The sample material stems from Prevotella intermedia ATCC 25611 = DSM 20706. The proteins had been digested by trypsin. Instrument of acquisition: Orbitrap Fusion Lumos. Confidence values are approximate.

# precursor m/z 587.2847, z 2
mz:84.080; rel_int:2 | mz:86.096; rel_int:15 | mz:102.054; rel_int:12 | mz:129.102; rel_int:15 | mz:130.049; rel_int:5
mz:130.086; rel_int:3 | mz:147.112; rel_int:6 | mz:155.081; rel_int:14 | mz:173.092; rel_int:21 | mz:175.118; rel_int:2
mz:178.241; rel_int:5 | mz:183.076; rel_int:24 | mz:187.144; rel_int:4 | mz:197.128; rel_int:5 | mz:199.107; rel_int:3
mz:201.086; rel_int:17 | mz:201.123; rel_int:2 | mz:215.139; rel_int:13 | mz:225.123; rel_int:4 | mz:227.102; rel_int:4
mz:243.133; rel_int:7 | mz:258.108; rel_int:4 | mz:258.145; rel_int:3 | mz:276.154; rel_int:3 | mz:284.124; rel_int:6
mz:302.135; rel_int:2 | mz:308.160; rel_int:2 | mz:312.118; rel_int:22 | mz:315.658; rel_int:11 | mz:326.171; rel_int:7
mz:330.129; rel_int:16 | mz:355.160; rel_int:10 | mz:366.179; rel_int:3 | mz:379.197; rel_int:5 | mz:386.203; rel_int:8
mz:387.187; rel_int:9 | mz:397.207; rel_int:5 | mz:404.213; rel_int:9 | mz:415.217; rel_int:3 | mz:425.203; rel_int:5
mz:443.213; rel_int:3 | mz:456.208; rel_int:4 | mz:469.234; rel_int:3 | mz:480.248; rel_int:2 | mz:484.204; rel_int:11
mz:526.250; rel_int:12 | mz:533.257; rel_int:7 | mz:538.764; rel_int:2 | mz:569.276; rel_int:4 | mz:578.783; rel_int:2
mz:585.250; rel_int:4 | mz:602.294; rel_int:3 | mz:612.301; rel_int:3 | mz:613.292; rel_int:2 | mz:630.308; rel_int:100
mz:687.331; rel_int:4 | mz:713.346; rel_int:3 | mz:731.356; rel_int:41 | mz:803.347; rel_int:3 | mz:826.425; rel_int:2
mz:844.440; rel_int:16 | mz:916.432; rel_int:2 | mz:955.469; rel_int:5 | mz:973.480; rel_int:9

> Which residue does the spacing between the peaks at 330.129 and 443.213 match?
Taking the difference yields 113.084, in agreement with leucine or isoleucine (L/I), residue mass 113.084.

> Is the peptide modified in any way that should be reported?
The answer is no.

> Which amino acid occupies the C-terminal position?
Lysine (K)

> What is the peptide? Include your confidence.
EAELTPEQEK
Confidence in the match: 0.99

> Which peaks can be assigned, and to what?
630.308: y5; 731.356: y6; 183.076: b2-H2O; 312.118: b3-H2O; 173.092: a2; 201.086: b2; 844.440: y7; 330.129: b3; 129.102: y1-H2O; 86.096: imm(L/I); 215.139: internal LT; 526.250: b5-H2O; 102.054: a1; 484.204: internal PEQE; 315.658: y5++; 355.160: internal PEQ; 973.480: y8; 404.213: y3; 387.187: y3-NH3; 386.203: y3-H2O; 533.257: y4; 243.133: internal EL; 147.112: y1; 197.128: internal LT-H2O; 425.203: b4-H2O; 955.469: y8-H2O; 187.144: internal LT-CO; 225.123: internal EL-H2O; 258.108: internal EQ; 456.208: internal TPEQ; 227.102: internal PE; 258.145: y2-H2O; 276.154: y2; 713.346: y6-H2O; 366.179: y6++; 415.217: a4; 612.301: y5-H2O; 130.086: y1-NH3; 199.107: internal TP; 443.213: b4; 826.425: y7-H2O; 84.080: imm(K-NH3); 302.135: a3